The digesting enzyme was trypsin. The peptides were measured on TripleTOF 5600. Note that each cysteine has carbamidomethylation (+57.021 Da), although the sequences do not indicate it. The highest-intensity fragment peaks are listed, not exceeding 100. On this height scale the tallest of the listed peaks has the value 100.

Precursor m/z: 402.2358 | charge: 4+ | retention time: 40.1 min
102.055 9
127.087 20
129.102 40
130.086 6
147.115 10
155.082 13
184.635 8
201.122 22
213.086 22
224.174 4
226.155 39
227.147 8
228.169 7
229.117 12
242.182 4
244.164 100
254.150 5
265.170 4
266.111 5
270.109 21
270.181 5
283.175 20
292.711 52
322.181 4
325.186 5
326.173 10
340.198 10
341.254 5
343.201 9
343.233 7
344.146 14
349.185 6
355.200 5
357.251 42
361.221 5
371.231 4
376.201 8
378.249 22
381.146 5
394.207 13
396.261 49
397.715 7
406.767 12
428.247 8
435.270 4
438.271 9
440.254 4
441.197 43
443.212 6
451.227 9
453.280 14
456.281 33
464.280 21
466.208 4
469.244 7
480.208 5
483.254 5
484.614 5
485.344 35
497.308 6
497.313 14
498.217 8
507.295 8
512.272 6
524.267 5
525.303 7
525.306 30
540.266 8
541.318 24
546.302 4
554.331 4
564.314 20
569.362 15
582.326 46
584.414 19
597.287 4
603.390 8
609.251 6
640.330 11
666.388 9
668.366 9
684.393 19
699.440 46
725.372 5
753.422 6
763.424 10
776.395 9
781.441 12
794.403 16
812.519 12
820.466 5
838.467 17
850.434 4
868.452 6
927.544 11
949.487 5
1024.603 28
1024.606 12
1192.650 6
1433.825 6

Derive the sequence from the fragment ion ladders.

The precursor has m/z 402.2358 and charge 4+, which gives a neutral mass of 1604.914 Da.

y-ion ladder, read starting at the C-terminus, from H2O plus a proton (19.018):
y1 147.115: +128.097 = K
y2 244.164: +97.049 = P
y3 357.251: +113.087 = L/I
y4 485.344: +128.093 = K
y5 584.414: +99.070 = V
y6 699.440: +115.026 = D
y7 812.519: +113.079 = L/I
y8 927.544: +115.025 = D
y9 1024.603: +97.059 = P
Last y -> MH+ (whole peptide): 581.32 = a stretch of undetermined residues

b-ion series, N-terminus onward, starting at 1.007 (a proton):
b2 155.082: +154.075 = possibly G + P (order not shown)
b3 283.175: +128.093 = K
b4 396.261: +113.086 = L/I
b5 525.303: +129.042 = E
b6 582.326: +57.023 = G
b8 794.403: +212.077 = possibly D + P (order not shown)

Together the steps give [gap 154.075]KLEGPDLDVKLPK, with each open stretch written as its mass. Any L could be I.

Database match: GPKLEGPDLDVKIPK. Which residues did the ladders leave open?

GP weighs 154.074, for the gap of 154.075.
Peptide mass: 1604.914 Da (calculated).

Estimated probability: 0.99
Fragment assignments:
immonium E 102.055
a2+ 127.087
y1-H2O+ 129.102
y1-NH3+ 130.086
y1+ 147.115
b2+ 155.082
internal DL-CO 201.122
internal PD 213.086
y2-H2O+ 226.155
internal VK 228.169
internal DL 229.117
y2+ 244.164
b5-H2O++ 254.150
b3-H2O+ 265.170
internal GPD 270.109
b3+ 283.175
y5++ 292.711
internal PDL 326.173
b7++ 340.198
internal VKI 341.254
internal DLD 344.146
y3+ 357.251
internal KLE 371.231
b4-H2O+ 378.249
b4+ 396.261
y7++ 406.767
internal KLEG 428.247
internal PDLD 441.197
internal DLDV 443.212
internal LDVK 456.281
y8++ 464.280
y13+++ 484.614
y4+ 485.344
a5+ 497.308
b5-H2O+ 507.295
b5+ 525.303
internal PDLDV 540.266
y10++ 541.318
a6+ 554.331
b6-H2O+ 564.314
b6+ 582.326
y5+ 584.414
internal PDLDVK 668.366
y6+ 699.440
b8-H2O+ 776.395
b8+ 794.403
y7+ 812.519
y8+ 927.544
y9+ 1024.603
y11-H2O+ 1192.650
y13-H2O+ 1433.825